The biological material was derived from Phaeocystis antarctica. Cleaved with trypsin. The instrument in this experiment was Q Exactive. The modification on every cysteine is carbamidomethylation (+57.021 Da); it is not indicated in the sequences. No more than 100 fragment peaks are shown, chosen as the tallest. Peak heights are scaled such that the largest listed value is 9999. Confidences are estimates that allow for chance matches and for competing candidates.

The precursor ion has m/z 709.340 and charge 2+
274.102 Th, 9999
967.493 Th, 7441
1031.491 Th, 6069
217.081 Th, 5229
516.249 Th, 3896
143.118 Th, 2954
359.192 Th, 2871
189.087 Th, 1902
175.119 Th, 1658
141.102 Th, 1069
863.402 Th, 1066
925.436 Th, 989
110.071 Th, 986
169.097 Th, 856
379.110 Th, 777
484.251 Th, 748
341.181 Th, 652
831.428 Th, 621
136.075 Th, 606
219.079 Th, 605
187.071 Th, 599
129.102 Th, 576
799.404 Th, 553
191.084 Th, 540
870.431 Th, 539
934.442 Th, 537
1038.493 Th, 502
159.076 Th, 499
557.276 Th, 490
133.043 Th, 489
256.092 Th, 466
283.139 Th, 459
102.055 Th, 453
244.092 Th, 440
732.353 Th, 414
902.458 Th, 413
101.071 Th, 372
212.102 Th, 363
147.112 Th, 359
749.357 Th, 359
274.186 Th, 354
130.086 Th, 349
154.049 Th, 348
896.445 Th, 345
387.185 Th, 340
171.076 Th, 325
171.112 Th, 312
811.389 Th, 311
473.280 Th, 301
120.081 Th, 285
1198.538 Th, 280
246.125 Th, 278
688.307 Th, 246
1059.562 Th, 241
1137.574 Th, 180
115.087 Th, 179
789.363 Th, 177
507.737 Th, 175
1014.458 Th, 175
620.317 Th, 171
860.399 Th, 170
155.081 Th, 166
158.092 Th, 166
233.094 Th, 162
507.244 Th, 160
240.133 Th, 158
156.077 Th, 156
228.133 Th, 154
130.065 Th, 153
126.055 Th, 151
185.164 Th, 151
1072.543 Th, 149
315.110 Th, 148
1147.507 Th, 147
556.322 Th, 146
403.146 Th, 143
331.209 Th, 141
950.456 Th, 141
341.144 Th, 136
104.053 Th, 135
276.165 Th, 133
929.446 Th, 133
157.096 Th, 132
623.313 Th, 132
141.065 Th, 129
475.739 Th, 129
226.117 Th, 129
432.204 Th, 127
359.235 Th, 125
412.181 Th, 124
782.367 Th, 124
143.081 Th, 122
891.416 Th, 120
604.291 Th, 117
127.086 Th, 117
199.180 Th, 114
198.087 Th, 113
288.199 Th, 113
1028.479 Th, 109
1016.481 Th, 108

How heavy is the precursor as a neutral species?
The m/z less the proton mass (1.00728), all multiplied by 2, is 1416.665 Da.

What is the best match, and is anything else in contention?
SEGIPANEM[Oxidation]NALR
Certainty: firm

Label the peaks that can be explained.
102.055  immonium E
104.053  immonium M
141.102  int(PA-CO)
143.118  int(GI-CO)
158.092  y1-NH3
159.076  int(EG-CO)
169.097  int(PA)
171.112  int(GI)
175.119  y1
187.071  int(EG)
189.087  a2
217.081  b2
244.092  int(NE)
256.092  b3-H2O
274.102  b3
283.139  int(PAN)
288.199  y2
359.192  a4
359.235  y3
387.185  b4
412.181  int(PANE)
432.204  y7²⁺
473.280  y4
484.251  y9-CH4SO²⁺
507.244  y9-H2O²⁺
507.737  y9-NH3²⁺
516.249  y9²⁺
556.322  y5-CH4SO
620.317  y5
749.357  y6
799.404  y7-CH4SO
863.402  y7
934.442  y8
967.493  y9-CH4SO
1014.458  y9-NH3
1031.491  y9

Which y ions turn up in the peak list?
y1, y2, y3, y4, y5, y6, y7, y8 and y9.

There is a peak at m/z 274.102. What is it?
At m/z 274.102 the ion is b3, which denotes the first 3 residues (SEG), charge 1+.

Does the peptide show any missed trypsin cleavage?
No site was missed.